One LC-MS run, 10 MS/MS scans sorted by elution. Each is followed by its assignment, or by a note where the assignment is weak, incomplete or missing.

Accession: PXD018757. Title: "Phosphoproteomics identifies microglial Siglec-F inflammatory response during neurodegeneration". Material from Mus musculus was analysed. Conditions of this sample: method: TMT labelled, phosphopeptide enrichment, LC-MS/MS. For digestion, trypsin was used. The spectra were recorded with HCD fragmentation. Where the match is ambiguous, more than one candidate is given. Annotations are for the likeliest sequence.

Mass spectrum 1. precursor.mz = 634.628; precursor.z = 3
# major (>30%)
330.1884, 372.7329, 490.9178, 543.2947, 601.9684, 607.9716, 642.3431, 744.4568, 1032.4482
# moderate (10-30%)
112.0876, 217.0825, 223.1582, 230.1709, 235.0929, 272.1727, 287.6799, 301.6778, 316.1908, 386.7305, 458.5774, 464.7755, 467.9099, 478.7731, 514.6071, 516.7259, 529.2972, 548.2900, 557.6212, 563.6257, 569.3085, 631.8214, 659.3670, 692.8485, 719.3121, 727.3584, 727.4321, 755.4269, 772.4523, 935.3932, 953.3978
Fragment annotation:
mz,ion
235.0929,y2
301.6778,b3(2+)
659.3670,b4
330.1884,b4(2+)
772.4523,b5
386.7305,b5(2+)
478.7731,b7(2+)
543.2947,b8(2+)
217.0825,y2-18
719.3121,y6-98
935.3932,y8-98
1032.4482,y9-98
516.7259,y9-98(2+)
642.3431,b4-17
755.4269,b5-17
692.8485,b10-17(2+)
744.4568,a5
601.9684,precursor-98(3+)
112.0876,Imm-R-17
230.1709,whole tag
Best hit: [TMT6plex]-RSEGLPSEC[Carbamidomethyl]RS[Phospho]VTD, 0.75; alternatively [TMT6plex]-RSEGLPSEC[Carbamidomethyl]RSVT[Phospho]D, 0.20
The peaks do not settle the modification site.

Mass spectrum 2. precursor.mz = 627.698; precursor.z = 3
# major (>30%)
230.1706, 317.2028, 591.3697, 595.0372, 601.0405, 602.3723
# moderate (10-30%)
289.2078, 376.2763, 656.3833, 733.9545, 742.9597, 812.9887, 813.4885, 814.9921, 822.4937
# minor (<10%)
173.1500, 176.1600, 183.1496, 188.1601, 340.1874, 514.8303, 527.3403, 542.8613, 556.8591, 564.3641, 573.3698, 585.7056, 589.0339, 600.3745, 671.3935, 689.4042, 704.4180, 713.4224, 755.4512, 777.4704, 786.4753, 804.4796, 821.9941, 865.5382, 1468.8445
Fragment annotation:
mz,ion
376.2763,y1
602.3723,y3
317.2028,b1
527.3403,b3
656.3833,b4
755.4512,b5
556.8591,b6(2+)
671.3935,y4-98
514.8303,y5-98(2+)
564.3641,y6-98(2+)
733.9545,y9-98(2+)
591.3697,b7-98(2+)
704.4180,b9-98(2+)
289.2078,a1
595.0372,precursor-98(3+)
340.1874,int. PIE
230.1706,whole tag
Best hit: [TMT6plex]-SPIEVK[TMT6plex]S[Phospho]PEK[TMT6plex], 0.99
PTMs: a TMT 6/10/11-plex tag on the N-terminus, a TMT 6/10/11-plex tag on K6, phosphorylation on S7 and a TMT 6/10/11-plex tag on K10; Theoretical neutral mass: 1880.0629 Da; Matched intensity: 60%; Order not fixed by the main ion series: P2-I3, P8-E9

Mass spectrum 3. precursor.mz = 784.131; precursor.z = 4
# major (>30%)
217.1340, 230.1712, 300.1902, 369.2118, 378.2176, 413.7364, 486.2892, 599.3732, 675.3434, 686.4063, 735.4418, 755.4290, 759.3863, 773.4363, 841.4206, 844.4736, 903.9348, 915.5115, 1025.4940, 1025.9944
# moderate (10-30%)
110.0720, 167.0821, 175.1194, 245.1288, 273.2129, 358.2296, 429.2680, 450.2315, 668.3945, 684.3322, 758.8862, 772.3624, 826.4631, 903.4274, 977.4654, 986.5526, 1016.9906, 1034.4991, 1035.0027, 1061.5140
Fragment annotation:
mz,ion
175.1194,y1
450.2315,y4
675.3434,y6
358.2296,b1
429.2680,b2
486.2892,b3
599.3732,b4
686.4063,b5
773.4363,b6
844.4736,b7
915.5115,b8
986.5526,b9
841.4206,y8-98
758.8862,y14-98(2+)
903.4274,y17-98(2+)
1025.4940,y19-98(2+)
668.3945,b5-18
755.4290,b6-18
826.4631,b7-18
217.1340,int. PF-28
245.1288,int. PF
110.0720,Imm-H
230.1712,whole tag
903.9348,y17-98(2+)+i
1025.9944,y19-98(2+)+i
Best hit: [TMT6plex]-QAGLSSAAAPFSSDSPRPTHPS[Phospho]PQSSTR, 0.95
PTMs: a TMT 6/10/11-plex tag on the N-terminus and phosphorylation on S22; Theoretical neutral mass: 3132.4829 Da; Matched intensity: 69%; Order not fixed by the main ion series: P10-S22, P23-Q24, S25-T27

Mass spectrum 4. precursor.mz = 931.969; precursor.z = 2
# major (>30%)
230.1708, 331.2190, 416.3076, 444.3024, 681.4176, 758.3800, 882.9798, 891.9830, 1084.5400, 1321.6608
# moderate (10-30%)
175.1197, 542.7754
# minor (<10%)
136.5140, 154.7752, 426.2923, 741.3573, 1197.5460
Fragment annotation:
mz,ion
175.1197,y1
758.3800,y8
1084.5400,y12
542.7754,y12(2+)
331.2190,b1
444.3024,b2
741.3573,y8-17
1321.6608,y15-98
426.2923,b2-18
681.4176,b5-98
416.3076,a2
882.9798,precursor-98(2+)
230.1708,whole tag
Best hit: [TMT6plex]-TLPGT[Phospho]PGATPPASGSSR, 0.90
PTMs: a TMT 6/10/11-plex tag on the N-terminus and phosphorylation on T5; Theoretical neutral mass: 1861.9138 Da; Matched intensity: 91%; Order not fixed by the main ion series: P3-T5, P6-T9, P10-S16

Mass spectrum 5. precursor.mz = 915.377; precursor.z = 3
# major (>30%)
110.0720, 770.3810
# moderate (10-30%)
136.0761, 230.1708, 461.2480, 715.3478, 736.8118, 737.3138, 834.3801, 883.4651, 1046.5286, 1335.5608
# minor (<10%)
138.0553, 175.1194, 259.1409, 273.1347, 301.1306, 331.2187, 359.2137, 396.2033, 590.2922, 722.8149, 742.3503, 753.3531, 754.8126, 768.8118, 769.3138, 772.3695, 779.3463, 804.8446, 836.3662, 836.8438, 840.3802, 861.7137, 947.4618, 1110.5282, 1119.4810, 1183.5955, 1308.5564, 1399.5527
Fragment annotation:
mz,ion
175.1194,y1
461.2480,y4
590.2922,y5
834.3801,y7
947.4618,y8
1110.5282,y9
359.2137,b1
779.3463,b5
836.3662,b6
259.1409,y2-17
770.3810,y7-64
883.4651,y8-64
1046.5286,y9-64
1183.5955,y10-64
715.3478,b5-64
772.3695,b6-64
1399.5527,b11-98
768.8118,b12-98(2+)
331.2187,a1
273.1347,int. HY-28
301.1306,int. HY
110.0720,Imm-H
136.0761,Imm-Y
230.1708,whole tag
769.3138,b12-98(2+)+i
Best hit: [TMT6plex]-EM[Oxidation]GTDGYSDS[Phospho]EHYLPM[Oxidation]EGQTR, 0.50; alternatively [TMT6plex]-EM[Oxidation]GTDGYS[Phospho]DSEHYLPM[Oxidation]EGQTR, 0.45
The peaks do not settle the modification site.

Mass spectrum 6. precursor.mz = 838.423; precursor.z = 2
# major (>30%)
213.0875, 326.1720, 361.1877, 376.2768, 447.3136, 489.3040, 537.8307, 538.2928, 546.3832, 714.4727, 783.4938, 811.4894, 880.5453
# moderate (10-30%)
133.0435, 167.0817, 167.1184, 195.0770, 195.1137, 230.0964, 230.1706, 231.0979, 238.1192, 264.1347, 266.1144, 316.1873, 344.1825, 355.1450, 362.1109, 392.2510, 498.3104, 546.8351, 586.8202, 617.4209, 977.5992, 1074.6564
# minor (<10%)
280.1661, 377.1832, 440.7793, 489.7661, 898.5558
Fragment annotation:
mz,ion
376.2768,y1
447.3136,y2
546.3832,y3
617.4209,y4
714.4727,y5
489.7661,y7(2+)
538.2928,y8(2+)
586.8202,y9(2+)
231.0979,b2
344.1825,b3
783.4938,y6-98
392.2510,y6-98(2+)
880.5453,y7-98
440.7793,y7-98(2+)
977.5992,y8-98
489.3040,y8-98(2+)
1074.6564,y9-98
537.8307,y9-98(2+)
213.0875,b2-18
326.1720,b3-18
316.1873,a3
167.1184,int. PP-28
195.1137,int. PP
355.1450,int. C[Carbamidomethyl]PP
362.1109,int. PPS[Phospho]
133.0435,Imm-C(cam)
230.1706,whole tag
Best hit: [Acetyl]-STIC[Carbamidomethyl]PPPS[Phospho]PAVAK[TMT6plex], 0.99
PTMs: acetylation on the N-terminus, carbamidomethylation on C4, phosphorylation on S8 and a TMT 6/10/11-plex tag on K13; Theoretical neutral mass: 1674.8255 Da; Matched intensity: 76%; Order not fixed by the main ion series: S1-T2, P7-S8

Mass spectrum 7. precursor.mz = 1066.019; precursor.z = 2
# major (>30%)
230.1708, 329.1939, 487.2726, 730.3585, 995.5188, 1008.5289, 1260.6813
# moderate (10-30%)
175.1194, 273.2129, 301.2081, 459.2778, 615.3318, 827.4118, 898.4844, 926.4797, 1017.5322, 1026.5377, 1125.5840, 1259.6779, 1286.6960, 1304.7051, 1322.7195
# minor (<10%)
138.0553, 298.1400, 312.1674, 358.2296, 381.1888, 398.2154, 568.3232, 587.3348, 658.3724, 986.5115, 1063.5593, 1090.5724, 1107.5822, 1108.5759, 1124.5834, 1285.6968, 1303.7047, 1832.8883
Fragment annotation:
mz,ion
175.1194,y1
329.1939,y3
301.2081,b1
358.2296,b2
487.2726,b3
615.3318,b4
730.3585,b5
827.4118,b6
926.4797,b7
1124.5834,b9
312.1674,y3-17
398.2154,y4-98
1107.5822,y11-98
1303.7047,y13-98
273.2129,a1
459.2778,a3
587.3348,a4
898.4844,a7
298.1400,int. PAE
230.1708,whole tag
1108.5759,y11-98+i
1125.5840,b9+i
Best hit: [TMT6plex]-AGEQDPVPTPAELTS[Phospho]PGR, 0.98
PTMs: a TMT 6/10/11-plex tag on the N-terminus and phosphorylation on S15; Theoretical neutral mass: 2130.0197 Da; Matched intensity: 56%; Order not fixed by the main ion series: P8-T9, P10-S15, P16-G17

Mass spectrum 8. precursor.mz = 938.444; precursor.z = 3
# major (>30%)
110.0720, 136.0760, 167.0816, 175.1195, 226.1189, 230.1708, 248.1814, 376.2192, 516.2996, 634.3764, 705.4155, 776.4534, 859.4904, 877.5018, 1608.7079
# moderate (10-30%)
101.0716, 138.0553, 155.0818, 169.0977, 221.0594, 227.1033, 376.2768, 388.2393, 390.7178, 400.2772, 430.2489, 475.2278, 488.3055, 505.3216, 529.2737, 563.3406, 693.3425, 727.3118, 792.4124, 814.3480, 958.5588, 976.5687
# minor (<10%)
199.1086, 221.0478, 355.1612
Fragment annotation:
mz,ion
175.1195,y1
475.2278,y4
727.3118,y6
814.3480,y7
400.2772,b2
563.3406,b3
634.3764,b4
705.4155,b5
776.4534,b6
877.5018,b7
976.5687,b8
859.4904,b7-18
958.5588,b8-18
101.0716,Imm-Q
110.0720,Imm-H
136.0760,Imm-Y
230.1708,whole tag
Best hit: [TMT6plex]-GLYAAATVISS[Phospho]PSTEELSHDQGDR, 0.40; alternatively [TMT6plex]-GLYAAATVIS[Phospho]SPSTEELSHDQGDR, 0.20; alternatively [TMT6plex]-GLYAAATVISSPS[Phospho]TEELSHDQGDR, 0.15; alternatively [TMT6plex]-GLYAAATVISSPST[Phospho]EELSHDQGDR, 0.10
The peaks do not settle the modification site.

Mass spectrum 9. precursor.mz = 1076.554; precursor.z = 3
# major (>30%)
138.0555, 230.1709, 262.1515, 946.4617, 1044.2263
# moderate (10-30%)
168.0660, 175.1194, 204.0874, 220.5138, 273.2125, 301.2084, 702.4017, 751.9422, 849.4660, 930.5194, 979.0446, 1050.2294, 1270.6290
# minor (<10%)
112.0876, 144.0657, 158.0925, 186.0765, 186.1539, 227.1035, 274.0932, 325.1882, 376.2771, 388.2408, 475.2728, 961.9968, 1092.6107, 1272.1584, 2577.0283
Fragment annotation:
mz,ion
175.1194,y1
262.1515,y2
946.4617,y10
301.2084,b1
388.2408,b2
475.2728,b3
702.4017,b5
849.4660,b6
158.0925,y1-17
751.9422,b10-98(2+)
930.5194,b13-98(2+)
979.0446,b14-98(2+)
1092.6107,b16-98(2+)
273.2125,a1
227.1035,int. EP
325.1882,int. PVQ
112.0876,Imm-R-17
230.1709,whole tag
Best hit: [TMT6plex]-ASSLNFLNK[TMT6plex]S[Phospho]VEEPVQPGGTGLSDSR, 0.90
PTMs: a TMT 6/10/11-plex tag on the N-terminus, a TMT 6/10/11-plex tag on K9 and phosphorylation on S10; Theoretical neutral mass: 3226.6277 Da; Matched intensity: 55%; Order not fixed by the main ion series: L4-N5, L7-Q16, P17-D24

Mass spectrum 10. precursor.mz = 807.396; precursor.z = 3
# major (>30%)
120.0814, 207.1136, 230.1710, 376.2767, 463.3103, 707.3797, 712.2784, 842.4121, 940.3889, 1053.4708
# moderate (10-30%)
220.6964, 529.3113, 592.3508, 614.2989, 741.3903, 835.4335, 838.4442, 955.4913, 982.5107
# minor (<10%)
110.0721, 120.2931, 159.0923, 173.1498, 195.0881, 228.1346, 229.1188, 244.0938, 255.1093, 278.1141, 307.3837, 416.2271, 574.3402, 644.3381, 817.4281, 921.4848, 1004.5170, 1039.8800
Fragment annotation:
mz,ion
376.2767,y1
463.3103,y2
592.3508,y3
707.3797,y4
835.4335,y5
982.5107,y6
712.2784,b4
940.3889,b6
1053.4708,b7
574.3402,y3-18
817.4281,y5-18
614.2989,b4-98
842.4121,b6-98
955.4913,b7-98
228.1346,int. LN
229.1188,int. DL
244.0938,int. QD
120.0814,Imm-F
230.1710,whole tag
Best hit: [TMT6plex]-S[Phospho]AEDLDLLNASFQDESK[TMT6plex], 0.99
PTMs: a TMT 6/10/11-plex tag on the N-terminus, phosphorylation on S1 and a TMT 6/10/11-plex tag on K17; Theoretical neutral mass: 2419.1562 Da; Matched intensity: 72%; Order not fixed by the main ion series: S1-D4, L5-D6, L8-S11